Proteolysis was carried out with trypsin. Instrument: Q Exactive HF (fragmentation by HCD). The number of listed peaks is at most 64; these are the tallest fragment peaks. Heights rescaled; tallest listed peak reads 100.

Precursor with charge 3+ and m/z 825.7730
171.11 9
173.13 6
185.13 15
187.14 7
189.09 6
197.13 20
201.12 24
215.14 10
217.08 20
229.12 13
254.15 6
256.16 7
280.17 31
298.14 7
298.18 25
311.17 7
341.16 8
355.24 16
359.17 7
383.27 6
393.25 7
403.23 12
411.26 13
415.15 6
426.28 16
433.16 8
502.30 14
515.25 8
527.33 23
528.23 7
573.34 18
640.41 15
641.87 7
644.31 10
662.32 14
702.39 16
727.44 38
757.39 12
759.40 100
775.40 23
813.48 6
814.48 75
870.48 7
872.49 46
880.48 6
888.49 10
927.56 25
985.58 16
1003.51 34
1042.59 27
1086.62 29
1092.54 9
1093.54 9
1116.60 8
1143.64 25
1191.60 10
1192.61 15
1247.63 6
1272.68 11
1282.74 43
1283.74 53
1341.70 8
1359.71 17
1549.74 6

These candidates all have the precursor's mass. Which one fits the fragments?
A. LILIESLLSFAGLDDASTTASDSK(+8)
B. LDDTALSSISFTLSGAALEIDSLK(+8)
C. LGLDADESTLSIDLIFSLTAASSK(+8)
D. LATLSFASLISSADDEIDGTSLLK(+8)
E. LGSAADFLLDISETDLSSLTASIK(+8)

Option E: LGSAADFLLDISETDLSSLTASIK(+8). Matched b and y ions: 1 for A, 4 for B, 3 for C, 1 for D and 18 for E.

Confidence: 0.99
Annotated peaks:
- b2, 171.11
- b4-H2O, 311.17
- y3, 355.24
- y4, 426.28
- int SETD, 433.16
- b6, 515.25
- y5, 527.33
- y6, 640.41
- b7-H2O, 644.31
- b7, 662.32
- y7, 727.44
- b8-H2O, 757.39
- b8, 775.40
- y8, 814.48
- b9-H2O, 870.48
- b9, 888.49
- y9, 927.56
- b10, 1003.51
- y10, 1042.59
- b11, 1116.60
- y11, 1143.64
- y12, 1272.68
- y13-H2O, 1341.70
- y13, 1359.71